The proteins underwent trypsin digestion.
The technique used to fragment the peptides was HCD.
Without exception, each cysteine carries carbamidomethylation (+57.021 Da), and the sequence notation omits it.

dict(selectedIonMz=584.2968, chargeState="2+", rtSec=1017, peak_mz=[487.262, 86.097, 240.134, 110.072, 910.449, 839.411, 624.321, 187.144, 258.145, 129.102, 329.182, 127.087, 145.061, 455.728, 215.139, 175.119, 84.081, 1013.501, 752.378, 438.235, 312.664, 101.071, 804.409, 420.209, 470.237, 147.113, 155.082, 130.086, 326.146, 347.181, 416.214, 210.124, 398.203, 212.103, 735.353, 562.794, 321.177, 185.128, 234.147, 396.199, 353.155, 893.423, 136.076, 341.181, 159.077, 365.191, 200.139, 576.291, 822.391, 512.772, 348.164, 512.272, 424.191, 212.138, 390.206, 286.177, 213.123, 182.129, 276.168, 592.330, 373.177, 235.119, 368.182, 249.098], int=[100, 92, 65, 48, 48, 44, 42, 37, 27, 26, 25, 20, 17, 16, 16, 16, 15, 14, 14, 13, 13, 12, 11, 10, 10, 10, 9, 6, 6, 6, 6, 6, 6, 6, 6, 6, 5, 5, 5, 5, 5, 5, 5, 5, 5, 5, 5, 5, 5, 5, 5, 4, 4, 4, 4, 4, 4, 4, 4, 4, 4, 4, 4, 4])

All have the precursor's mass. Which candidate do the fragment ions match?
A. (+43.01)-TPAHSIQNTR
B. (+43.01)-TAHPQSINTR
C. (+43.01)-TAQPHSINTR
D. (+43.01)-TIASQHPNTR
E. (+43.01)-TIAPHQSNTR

Final answer: D, (+43.01)-TIASQHPNTR.

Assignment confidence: confident
Ions assigned:
L/I immonium	86.097
Q immonium	101.071
H immonium	110.072
b1+	145.061
AS internal	159.077
y1+	175.119
IA internal	185.128
PN internal	212.103
HP internal	235.119
b2-H2O+	240.134
b2+	258.145
y2+	276.168
y5++	312.664
b3+	329.182
SQH internal	353.155
y6-NH3++	368.182
y3+	390.206
b4-H2O+	398.203
b4+	416.214
y7++	420.209
ASQH internal	424.191
y8++	455.728
y4-NH3+	470.237
y4+	487.262
y9++	512.272
y9++ M+1	512.772
y5+	624.321
y6-NH3+	735.353
y6+	752.378
y7-NH3+	822.391
y7+	839.411
y8-NH3+	893.423
y8+	910.449